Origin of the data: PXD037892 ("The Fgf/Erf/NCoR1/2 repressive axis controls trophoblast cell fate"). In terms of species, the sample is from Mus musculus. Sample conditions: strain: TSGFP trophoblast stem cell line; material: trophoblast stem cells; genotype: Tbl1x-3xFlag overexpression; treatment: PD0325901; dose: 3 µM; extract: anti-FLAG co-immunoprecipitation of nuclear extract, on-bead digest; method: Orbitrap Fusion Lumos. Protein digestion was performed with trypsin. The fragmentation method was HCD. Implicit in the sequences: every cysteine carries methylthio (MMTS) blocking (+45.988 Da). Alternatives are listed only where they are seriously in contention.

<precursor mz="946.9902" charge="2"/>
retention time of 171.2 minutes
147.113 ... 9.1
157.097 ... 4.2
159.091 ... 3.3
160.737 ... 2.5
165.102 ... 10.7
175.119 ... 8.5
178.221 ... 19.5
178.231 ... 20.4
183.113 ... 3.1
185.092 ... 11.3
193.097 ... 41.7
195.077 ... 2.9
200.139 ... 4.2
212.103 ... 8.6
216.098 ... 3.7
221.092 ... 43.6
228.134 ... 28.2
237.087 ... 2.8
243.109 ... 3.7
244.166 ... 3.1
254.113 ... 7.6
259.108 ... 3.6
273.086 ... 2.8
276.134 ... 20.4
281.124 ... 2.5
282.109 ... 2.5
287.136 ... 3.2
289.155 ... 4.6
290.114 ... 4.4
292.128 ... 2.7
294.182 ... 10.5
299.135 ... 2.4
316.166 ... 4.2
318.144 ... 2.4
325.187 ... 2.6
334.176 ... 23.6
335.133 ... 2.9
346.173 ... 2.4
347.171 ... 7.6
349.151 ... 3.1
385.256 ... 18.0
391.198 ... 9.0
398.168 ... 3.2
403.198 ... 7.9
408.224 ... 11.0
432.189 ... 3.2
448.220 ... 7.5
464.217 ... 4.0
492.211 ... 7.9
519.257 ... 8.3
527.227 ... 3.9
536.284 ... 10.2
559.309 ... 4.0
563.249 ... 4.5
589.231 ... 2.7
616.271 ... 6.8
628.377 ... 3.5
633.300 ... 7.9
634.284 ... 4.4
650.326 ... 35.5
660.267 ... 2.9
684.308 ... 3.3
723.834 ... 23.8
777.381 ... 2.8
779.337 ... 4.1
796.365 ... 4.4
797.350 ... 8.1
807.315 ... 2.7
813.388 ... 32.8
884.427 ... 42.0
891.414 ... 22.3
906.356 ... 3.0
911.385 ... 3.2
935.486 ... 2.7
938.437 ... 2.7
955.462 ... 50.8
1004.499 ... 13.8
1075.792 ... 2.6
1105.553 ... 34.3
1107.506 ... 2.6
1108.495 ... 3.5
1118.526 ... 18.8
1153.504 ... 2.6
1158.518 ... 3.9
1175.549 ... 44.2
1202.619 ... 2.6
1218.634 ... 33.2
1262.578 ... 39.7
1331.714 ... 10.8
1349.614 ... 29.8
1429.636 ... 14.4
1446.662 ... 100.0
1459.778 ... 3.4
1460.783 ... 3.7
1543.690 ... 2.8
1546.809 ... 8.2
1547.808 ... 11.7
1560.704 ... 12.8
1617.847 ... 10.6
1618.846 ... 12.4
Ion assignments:
  175.119 y1
  385.256 y3
  628.377 y6
  777.381 y7
  891.414 y8
  1004.499 y9
  1105.553 y10
  1218.634 y11
  1331.714 y12
  1459.778 y13
  1546.809 y14
  1617.847 y15
  276.134 b2
  347.171 b3
  259.108 b2-NH3
  1460.783 y13 13C
  1547.808 y14 13C
  1618.846 y15 13C
Peptide: FQASQLLTLNCGSVPLR
Probability correct: 99%
Runners-up: none found
Elemental formula: C82H137N23O24S2 | Share of listed intensity explained: 20% | Bonds covered: 12 of 16 | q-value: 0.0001 | Organism: Mus musculus | Precursor neutral mass: 1891.966 Da